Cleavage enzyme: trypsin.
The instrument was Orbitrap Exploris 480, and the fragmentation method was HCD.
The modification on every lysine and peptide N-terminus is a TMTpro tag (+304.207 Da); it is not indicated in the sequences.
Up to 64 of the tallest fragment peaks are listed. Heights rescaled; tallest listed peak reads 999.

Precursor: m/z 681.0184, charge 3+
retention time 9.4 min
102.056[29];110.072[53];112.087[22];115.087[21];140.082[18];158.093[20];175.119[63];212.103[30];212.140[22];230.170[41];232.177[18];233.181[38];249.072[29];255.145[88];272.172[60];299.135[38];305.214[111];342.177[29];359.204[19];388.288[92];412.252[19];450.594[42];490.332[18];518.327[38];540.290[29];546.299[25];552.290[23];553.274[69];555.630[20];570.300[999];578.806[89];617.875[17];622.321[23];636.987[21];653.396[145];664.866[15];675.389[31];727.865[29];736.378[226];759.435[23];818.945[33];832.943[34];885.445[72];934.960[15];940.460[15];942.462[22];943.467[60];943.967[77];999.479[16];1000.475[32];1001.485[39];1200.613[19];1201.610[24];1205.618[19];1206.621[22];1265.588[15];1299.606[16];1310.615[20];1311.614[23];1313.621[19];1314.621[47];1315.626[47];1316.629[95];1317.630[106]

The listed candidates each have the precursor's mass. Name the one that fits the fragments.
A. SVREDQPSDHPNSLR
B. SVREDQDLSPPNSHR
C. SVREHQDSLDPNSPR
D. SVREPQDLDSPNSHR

SVREHQDSLDPNSPR, option C. A count of matched b and y ions gives 2 for A, 2 for B, 10 for C and 2 for D.

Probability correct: 99%
Peak annotations:
102.06	immonium E
110.07	immonium H
112.09	immonium R-NH3
158.09	y1-NH3
175.12	y1
212.10	int PN
255.15	y2-NH3
272.17	y2
299.14	int PNS
305.21	tag ion
342.18	y3-NH3
359.20	y3
552.29	y5-H2O
553.27	y5-NH3
570.30	y5
578.81	b7²⁺
622.32	b8²⁺
727.87	b10-NH3²⁺
736.38	b10²⁺
759.44	b4-NH3
885.45	y8
1000.48	y9
1001.49	y9 iso1
1265.59	y11